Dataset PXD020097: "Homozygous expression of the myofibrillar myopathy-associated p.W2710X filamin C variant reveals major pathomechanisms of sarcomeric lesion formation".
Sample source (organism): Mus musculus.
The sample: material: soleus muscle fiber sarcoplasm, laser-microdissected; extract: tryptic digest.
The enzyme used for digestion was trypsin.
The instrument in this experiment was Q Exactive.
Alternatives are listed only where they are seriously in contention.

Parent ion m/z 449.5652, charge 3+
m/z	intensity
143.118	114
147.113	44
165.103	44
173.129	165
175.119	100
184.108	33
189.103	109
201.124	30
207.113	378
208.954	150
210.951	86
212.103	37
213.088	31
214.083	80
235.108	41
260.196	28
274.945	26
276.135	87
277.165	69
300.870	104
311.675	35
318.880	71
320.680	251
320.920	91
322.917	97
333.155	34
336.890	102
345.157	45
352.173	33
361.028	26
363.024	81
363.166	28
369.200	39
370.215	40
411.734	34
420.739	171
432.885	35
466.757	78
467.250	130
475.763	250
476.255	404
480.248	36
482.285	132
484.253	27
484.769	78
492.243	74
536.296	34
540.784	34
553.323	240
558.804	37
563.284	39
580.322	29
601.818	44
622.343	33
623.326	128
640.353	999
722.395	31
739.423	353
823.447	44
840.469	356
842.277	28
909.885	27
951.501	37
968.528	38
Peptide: GSSFQTVSALH[+57.0215]R, 0.90
Modifications: carbamidomethylation on H11
Monoisotopic mass: 1345.6739 Da
Precursor mass error: -0.1 ppm
Explained intensity: 72%
Backbone bonds with an ion: 9 of 11
Observed mass: 1345.674 Da
Residues whose order the peaks leave open: G1-S2, S3-F4
Marked peaks:
175.119 → y1 +R
369.200 → y2 +H[+57.0215]
482.285 → y3 +L
553.323 → y4 +A
277.165 → y4 2+
640.353 → y5 +S
320.680 → y5 2+
739.423 → y6 +V
370.215 → y6 2+
840.469 → y7 +T
420.739 → y7 2+
968.528 → y8 +Q
484.769 → y8 2+
601.818 → y10 2+ +SF
352.173 → y2-NH3
536.296 → y4-NH3
622.343 → y5-H2O
623.326 → y5-NH3
311.675 → y5-H2O 2+
722.395 → y6-NH3
823.447 → y7-NH3
411.734 → y7-H2O 2+
951.501 → y8-NH3
475.763 → y8-H2O 2+
476.255 → y8-NH3 2+
214.083 → b3-H2O
173.129 → int(TV-CO)
201.124 → int(TV)
207.113 → int(SF-CO)
235.108 → int(SF)
276.135 → int(FQ)
345.157 → int(SFQ-H2O)
363.166 → int(SFQ)